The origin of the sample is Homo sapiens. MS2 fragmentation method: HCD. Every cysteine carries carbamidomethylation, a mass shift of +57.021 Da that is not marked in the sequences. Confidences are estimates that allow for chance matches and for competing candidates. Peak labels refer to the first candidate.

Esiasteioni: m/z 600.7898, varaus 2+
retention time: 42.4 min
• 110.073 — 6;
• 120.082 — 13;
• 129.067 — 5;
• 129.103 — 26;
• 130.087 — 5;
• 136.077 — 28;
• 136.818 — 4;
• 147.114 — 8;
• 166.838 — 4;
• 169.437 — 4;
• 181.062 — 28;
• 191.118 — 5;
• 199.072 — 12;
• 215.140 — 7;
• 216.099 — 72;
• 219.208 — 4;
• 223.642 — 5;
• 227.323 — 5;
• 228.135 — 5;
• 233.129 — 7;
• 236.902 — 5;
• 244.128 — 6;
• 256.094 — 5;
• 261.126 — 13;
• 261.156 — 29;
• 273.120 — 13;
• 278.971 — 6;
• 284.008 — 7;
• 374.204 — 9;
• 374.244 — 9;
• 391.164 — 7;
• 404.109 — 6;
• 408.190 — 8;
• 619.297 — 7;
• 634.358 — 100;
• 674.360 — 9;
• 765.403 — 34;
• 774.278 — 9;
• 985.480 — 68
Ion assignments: y1 +K = 147.114; y2 +N = 261.156; y3 +L = 374.244; y5 +PY = 634.358; y6 +M = 765.403; y8 +GY = 985.480; b2 +SQ = 216.099; b3 +G = 273.120; y1-H2O = 129.103; y1-NH3 = 130.087; y2-NH3 = 244.128; b2-NH3 = 199.072; b3-NH3 = 256.094; internal LN = 228.135; internal PY-CO = 233.129; internal PY = 261.126; Y immonium = 136.077
Sequences that fit:
* SQGYMPYLNK, probability 0.99
PTMs: none
Elemental formula: C54H81N13O16S
Calculated monoisotopic mass: 1199.5645 Da
Intensity explained: 73%
Bonds covered: 7 of 9
Species: Homo sapiens